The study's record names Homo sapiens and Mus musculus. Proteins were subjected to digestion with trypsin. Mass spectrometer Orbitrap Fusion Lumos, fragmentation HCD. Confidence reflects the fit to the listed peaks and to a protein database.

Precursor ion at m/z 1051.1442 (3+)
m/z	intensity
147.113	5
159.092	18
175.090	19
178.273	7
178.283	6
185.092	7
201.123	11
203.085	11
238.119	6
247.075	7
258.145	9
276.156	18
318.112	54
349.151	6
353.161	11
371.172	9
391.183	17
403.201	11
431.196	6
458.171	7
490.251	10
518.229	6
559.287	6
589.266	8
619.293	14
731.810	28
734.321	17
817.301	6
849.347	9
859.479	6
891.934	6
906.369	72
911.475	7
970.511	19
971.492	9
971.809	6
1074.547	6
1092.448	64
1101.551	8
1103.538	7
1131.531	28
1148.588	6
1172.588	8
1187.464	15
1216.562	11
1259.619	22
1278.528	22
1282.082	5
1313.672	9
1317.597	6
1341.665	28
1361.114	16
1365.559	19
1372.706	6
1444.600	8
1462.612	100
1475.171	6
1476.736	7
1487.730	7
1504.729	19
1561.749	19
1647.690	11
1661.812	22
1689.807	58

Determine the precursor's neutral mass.
Computed: 3150.411 Da. Method: (m/z − 1.00728) × 3.

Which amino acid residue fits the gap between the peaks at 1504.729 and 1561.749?
The step is 57.020; glycine (G) has residue mass 57.021 and matches it.

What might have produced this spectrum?
AMDISAMPRGTPLYGQPSWWGDDEVDEK
P(correct): 0.99
Alternative assignments: none in contention

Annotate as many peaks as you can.
y1 = 147.113; y2 = 276.156; y3 = 391.183; y4 = 490.251; y5 = 619.293; y6 = 734.321; y7 = 849.347; y8 = 906.369; y9 = 1092.448; y10 = 1278.528; y11 = 1365.559; y12 = 1462.612; y12++ = 731.810; y14 = 1647.690; y21++ = 1216.562; y22++ = 1282.082; y23++ = 1317.597; y24++ = 1361.114; y26++ = 1475.171; b2 = 203.085; b3 = 318.112; b4 = 431.196; b5 = 518.229; b6 = 589.266; b11 = 1131.531; b13 = 1341.665; b14 = 1504.729; b15 = 1561.749; b16 = 1689.807; y2-H2O = 258.145; y12-H2O = 1444.600; a2 = 175.090; a4 = 403.201; a11 = 1103.538; a13 = 1313.672; a14 = 1476.736; a16 = 1661.812; internal PS = 185.092; internal IS = 201.123; internal MD = 247.075; internal YGQ = 349.151; internal PSW-H2O = 353.161; internal PSW = 371.172; internal PLYGQ = 559.287; imm. W = 159.092